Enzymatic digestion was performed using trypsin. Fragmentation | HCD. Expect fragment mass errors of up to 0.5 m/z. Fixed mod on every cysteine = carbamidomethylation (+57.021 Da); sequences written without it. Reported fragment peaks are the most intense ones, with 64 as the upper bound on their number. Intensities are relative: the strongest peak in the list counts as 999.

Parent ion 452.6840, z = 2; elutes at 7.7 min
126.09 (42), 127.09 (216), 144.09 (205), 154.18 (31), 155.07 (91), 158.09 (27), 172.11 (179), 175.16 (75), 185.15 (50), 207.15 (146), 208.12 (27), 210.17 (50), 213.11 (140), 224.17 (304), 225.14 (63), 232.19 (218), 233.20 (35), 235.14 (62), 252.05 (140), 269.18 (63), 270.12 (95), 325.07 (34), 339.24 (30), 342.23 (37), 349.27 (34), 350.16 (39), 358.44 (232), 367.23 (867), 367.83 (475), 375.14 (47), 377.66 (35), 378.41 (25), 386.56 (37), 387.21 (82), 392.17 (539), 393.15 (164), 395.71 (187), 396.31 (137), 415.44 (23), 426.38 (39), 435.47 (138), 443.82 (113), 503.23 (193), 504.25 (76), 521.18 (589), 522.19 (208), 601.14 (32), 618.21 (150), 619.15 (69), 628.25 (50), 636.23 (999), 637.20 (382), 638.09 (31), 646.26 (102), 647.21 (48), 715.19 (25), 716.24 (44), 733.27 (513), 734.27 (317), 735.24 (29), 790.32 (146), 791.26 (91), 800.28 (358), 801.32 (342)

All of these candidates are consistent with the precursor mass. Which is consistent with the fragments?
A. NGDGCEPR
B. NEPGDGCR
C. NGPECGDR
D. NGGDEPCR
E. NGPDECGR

Select E (NGPDECGR).

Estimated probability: 99%
Interpreted peaks:
144.09	a2
154.18	b2-H2O
155.07	b2-NH3
158.09	y1-NH3
172.11	b2
175.16	y1
232.19	y2
252.05	b3-NH3
269.18	b3
367.23	y6++
375.14	y3-NH3
392.17	y3
393.15	y3 iso1
395.71	y7++
443.82	prec-H2O++
503.23	y4-H2O
521.18	y4
522.19	y4 iso1
618.21	y5-H2O
636.23	y5
637.20	y5 iso1
715.19	y6-H2O
716.24	y6-NH3
733.27	y6
734.27	y6 iso1
790.32	y7
791.26	y7 iso1